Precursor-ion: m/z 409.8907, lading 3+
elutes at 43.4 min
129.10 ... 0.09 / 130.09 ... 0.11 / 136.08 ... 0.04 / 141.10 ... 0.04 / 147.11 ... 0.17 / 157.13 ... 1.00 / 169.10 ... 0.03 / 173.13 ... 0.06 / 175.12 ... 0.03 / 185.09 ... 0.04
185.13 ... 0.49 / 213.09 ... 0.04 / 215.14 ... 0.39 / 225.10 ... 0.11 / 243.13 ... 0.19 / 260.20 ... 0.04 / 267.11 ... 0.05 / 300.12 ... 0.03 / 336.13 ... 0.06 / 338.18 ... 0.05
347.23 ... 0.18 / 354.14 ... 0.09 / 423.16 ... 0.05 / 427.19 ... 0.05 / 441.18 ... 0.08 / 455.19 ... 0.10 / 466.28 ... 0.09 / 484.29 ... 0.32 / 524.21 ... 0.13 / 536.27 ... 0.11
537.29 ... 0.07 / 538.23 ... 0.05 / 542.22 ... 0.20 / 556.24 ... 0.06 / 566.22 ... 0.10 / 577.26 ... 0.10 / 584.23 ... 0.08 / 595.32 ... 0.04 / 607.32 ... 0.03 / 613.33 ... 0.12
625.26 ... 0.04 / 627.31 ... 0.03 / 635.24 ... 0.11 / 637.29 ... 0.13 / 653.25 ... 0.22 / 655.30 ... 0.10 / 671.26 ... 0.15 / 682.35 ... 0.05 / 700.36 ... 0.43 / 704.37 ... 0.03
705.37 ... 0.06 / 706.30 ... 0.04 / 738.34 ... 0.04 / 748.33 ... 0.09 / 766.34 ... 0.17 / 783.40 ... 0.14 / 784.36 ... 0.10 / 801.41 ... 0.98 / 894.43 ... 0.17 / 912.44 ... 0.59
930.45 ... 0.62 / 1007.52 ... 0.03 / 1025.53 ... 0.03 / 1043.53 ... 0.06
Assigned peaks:
- 147.11: y1 +K
- 260.20: y2 +I
- 347.23: y3 +S
- 484.29: y4 +H
- 613.33: y5 +E
- 700.36: y6 +S
- 801.41: y7 +T
- 930.45: y8 +E
- 1043.53: y9 +L
- 185.13: b2 +IA
- 129.10: y1-H2O
- 130.09: y1-NH3
- 466.28: y4-H2O
- 595.32: y5-H2O
- 682.35: y6-H2O
- 783.40: y7-H2O
- 912.44: y8-H2O
- 1025.53: y9-H2O
- 157.13: a2
- 215.14: internal LE-CO
- 225.10: internal HS
- 243.13: internal LE
- 267.11: internal EH
- 336.13: internal SEH-H2O
- 338.18: internal HSI
- 354.14: internal SEH
- 441.18: internal SEHS
- 455.19: internal TSEH
ID: IALETSEHSIK
Match confidence: high
Formula: C53H90N14O19; Calculated mass: 1226.6507 Da; Precursor error: -0.3 ppm; Matched intensity: 70%; Bonds covered: 9 of 10; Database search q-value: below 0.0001; Source protein: Uncharacterized protein (g.16850, A0A1B6FCE2); Residues: 247-257; Order not shown by the fragments: I1-A2

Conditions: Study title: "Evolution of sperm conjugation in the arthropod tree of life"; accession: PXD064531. Experimental condition: organism: Cuerna striata; material: spermatostyles (pooled from several males); extract: SDS-PAGE gel slice, in-gel tryptic digest; fraction: gel slice 4. Enzyme used for proteolysis: trypsin. The data come from Orbitrap Fusion Lumos.